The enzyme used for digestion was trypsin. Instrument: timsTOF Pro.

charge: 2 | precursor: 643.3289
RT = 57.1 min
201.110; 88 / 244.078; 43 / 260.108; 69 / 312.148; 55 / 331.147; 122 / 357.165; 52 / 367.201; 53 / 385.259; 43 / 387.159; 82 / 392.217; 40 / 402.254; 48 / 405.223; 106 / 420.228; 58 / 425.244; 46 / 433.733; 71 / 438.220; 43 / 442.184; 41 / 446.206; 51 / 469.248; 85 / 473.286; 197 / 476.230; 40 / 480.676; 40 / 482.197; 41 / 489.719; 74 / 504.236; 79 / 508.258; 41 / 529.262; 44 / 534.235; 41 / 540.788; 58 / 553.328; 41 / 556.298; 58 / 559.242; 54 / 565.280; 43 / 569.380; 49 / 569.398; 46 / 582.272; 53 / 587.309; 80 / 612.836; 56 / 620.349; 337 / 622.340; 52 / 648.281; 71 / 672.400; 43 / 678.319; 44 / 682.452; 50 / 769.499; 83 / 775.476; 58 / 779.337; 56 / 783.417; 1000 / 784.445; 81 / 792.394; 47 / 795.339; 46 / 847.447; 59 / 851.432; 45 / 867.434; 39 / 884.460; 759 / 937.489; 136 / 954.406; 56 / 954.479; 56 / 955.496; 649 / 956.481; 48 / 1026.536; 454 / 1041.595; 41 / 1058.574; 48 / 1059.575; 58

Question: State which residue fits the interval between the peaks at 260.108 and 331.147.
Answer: Here the gap is 71.039, a match for alanine (A) with its residue mass of 71.037.

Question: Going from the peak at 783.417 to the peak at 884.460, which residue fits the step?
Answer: The gap amounts to 101.043; the matching residue is threonine (T) at residue mass 101.048.

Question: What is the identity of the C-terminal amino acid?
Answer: The residue is arginine (R).

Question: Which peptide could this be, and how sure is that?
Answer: GAMAATYFALNR
Conf.: 0.99

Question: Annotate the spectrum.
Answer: 783.42 y6, 884.46 y7, 955.50 y8, 1026.54 y9, 620.35 y5, 473.29 y4, 937.49 y8-H2O, 331.15 b4, 469.25 y8-H2O++, 433.73 y7-H2O++, 648.28 b7-H2O, 260.11 b3, 795.34 b8-H2O, 392.22 y6++, 867.43 y7-NH3

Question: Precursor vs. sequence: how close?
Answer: By calculation the m/z is 643.3215, which means an error of +11.5 ppm.